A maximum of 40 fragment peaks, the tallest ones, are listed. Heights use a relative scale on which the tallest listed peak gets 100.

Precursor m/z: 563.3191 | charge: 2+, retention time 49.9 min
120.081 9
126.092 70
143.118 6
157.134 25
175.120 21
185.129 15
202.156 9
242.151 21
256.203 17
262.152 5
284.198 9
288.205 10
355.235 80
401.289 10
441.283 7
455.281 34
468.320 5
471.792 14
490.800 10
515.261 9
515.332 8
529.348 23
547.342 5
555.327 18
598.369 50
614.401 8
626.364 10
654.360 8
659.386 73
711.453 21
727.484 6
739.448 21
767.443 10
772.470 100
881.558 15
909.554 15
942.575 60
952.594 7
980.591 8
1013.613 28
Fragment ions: 175.120 -> y1 +R, 288.205 -> y2 +L, 515.332 -> y4 +GK(ac), 614.401 -> y5 +V, 727.484 -> y6 +L, 441.283 -> y3-NH3, 126.092 -> K(ac)-NH3 immonium, 143.118 -> K(ac) immonium
Proposed sequence: DDPALVGK(ac)LR
Posterior probability: 0.90
Modified residues: acetylation on K8; Precursor mass error: +4.1 ppm; Matched intensity: 16%; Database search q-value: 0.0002; Precursor neutral mass: 1124.624 Da; Order not shown by the fragments: D1-A4, G7-K8

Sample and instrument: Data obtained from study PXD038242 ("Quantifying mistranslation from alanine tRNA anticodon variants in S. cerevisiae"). Taxon: Saccharomyces cerevisiae. The enzyme used for digestion was trypsin. Run on Orbitrap Eclipse, fragmented with HCD.